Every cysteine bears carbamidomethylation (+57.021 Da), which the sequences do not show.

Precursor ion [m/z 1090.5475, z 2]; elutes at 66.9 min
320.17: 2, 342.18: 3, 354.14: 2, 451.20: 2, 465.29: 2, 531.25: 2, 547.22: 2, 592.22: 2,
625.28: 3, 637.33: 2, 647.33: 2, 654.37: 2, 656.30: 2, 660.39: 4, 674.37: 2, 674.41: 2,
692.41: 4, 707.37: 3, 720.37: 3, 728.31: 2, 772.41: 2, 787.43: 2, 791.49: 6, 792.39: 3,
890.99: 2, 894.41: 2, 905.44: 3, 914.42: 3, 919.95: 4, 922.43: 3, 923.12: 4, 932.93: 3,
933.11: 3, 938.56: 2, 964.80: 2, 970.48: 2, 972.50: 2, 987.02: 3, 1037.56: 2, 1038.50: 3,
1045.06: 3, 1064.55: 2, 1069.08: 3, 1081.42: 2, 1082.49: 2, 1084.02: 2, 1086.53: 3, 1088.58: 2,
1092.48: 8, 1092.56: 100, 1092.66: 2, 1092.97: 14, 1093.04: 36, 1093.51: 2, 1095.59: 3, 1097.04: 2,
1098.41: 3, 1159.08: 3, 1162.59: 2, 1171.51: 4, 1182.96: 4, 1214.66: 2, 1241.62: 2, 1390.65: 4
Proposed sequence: IGALHSIVFAGFSSESLCER, probability 0.60 or GHLEMVRFLLEAGADQEHK, probability 0.10
Another sequence also explains some of the peaks.
Neutral mass: 2179.080 Da
Peak annotations (best match):
1171.51 → y10
692.41 → b7
791.49 → b8 +V
938.56 → b9 +F
792.39 → y14-18^2+

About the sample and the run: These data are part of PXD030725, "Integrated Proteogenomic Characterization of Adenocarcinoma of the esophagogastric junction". Taxonomy: Homo sapiens. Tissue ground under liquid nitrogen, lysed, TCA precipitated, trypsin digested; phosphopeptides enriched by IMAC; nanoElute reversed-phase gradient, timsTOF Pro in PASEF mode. Sample conditions: material: esophagogastric junction tissue. Digestion of the proteins employed trypsin.